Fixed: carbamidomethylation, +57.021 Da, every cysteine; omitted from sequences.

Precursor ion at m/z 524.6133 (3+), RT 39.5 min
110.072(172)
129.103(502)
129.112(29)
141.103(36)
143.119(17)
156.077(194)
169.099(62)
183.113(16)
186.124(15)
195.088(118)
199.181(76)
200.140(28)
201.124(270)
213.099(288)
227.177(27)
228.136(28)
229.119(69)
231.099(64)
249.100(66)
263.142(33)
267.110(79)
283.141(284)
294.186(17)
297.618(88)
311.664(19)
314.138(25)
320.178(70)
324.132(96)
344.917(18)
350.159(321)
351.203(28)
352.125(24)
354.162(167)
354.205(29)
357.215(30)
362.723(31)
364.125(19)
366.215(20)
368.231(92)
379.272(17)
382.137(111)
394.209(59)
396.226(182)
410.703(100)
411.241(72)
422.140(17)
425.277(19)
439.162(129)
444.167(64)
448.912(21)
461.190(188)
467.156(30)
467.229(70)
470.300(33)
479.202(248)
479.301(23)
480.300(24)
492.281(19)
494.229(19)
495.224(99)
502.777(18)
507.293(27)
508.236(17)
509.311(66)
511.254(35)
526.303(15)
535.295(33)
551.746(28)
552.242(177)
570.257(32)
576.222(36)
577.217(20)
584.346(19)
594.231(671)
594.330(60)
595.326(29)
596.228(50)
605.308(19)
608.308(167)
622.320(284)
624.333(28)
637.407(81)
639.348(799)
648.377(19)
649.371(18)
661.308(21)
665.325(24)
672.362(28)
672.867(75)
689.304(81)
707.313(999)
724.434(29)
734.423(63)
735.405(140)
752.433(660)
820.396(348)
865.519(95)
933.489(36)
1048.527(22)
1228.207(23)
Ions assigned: [(156.08, "y1"), (213.10, "y2"), (350.16, "y3"), (479.20, "y4"), (594.23, "y5"), (297.62, "y5^2"), (707.31, "y6"), (354.16, "y6^2"), (820.40, "y7"), (410.70, "y7^2"), (933.49, "y8"), (608.31, "y11^2"), (672.36, "y12^2"), (229.12, "b2"), (357.22, "b3"), (639.35, "b6"), (320.18, "b6^2"), (752.43, "b7"), (865.52, "b8"), (195.09, "y2-H2O"), (461.19, "y4-H2O"), (231.10, "y4-H2O^2"), (576.22, "y5-H2O"), (689.30, "y6-H2O"), (507.29, "b5-H2O"), (622.32, "b6-NH3"), (311.66, "b6-NH3^2"), (734.42, "b7-H2O"), (735.41, "b7-NH3"), (201.12, "a2"), (724.43, "a7"), (141.10, "internal PA-CO"), (169.10, "internal PA"), (199.18, "internal IL-CO"), (200.14, "internal NI-CO"), (227.18, "internal IL"), (228.14, "internal NI"), (249.10, "internal EH-H2O"), (267.11, "internal EH"), (283.14, "internal PAN"), (324.13, "internal EHG"), (364.13, "internal DEH-H2O"), (382.14, "internal DEH"), (396.23, "internal PANI"), (439.16, "internal DEHG"), (495.22, "internal LDEH"), (509.31, "internal PANIL"), (110.07, "imm. H")]
Interpretation: DLKPANILLDEHGH - confident, 99%
Elemental formula: C69H110N20O22; Precursor mass error: +4.9 ppm; Bonds covered: 10 of 13; Residues whose order the peaks leave open: D1-L2, P4-N6

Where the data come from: Origin (species): Homo sapiens. Ions fragmented via HCD.